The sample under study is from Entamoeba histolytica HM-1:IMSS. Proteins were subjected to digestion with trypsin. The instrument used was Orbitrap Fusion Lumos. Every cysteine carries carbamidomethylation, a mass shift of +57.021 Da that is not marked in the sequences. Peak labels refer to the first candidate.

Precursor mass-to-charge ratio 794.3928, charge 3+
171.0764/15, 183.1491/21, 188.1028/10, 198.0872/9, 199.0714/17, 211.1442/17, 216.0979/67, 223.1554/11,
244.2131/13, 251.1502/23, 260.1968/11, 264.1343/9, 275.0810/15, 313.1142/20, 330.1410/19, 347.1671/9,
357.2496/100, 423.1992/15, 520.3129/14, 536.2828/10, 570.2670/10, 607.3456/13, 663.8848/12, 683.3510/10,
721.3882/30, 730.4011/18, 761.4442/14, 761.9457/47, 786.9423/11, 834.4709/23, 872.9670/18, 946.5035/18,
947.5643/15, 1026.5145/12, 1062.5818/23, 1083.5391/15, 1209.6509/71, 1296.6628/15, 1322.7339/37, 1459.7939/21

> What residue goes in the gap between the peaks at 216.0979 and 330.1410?
Gap 114.0431: asparagine (N), residue mass 114.0429.

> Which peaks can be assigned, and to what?
- y2 +LK, 260.1968
- y3 +P, 357.2496
- y4 +Y, 520.3129
- y5 +S, 607.3456
- y6 +N, 721.3882
- y7 +I, 834.4709
- y8 +I, 947.5643
- y9 +D, 1062.5818
- y10 +F, 1209.6509
- y11 +I, 1322.7339
- y12 +H, 1459.7939
- y12(2+), 730.4011
- y13(2+) +I, 786.9423
- y15(2+) +GD, 872.9670
- y16(2+) +F, 946.5035
- y17(2+) +C, 1026.5145
- y18(2+) +N, 1083.5391
- b2 +TN, 216.0979
- b3 +N, 330.1410
- b2-H2O, 198.0872
- b2-NH3, 199.0714
- b3-NH3, 313.1142
- a2, 188.1028
- PL-CO internal, 183.1491
- PL internal, 211.1442
- IH-CO internal, 223.1554
- IH internal, 251.1502
- NC internal, 275.0810
- GDIH internal, 423.1992

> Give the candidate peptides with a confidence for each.
TNNCFGDIHIFDIINSYPLK, 99%

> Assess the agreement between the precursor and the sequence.
With a calculated m/z of 794.3913, the error comes to +1.8 ppm.

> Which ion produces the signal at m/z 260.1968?
That peak, m/z 260.1968, is y2: the last 2 residues (LK), charge 1+.

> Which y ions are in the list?
y2, y3, y4, y5, y6, y7, y8, y9, y10, y11, y12, y13, y15, y16, y17 and y18.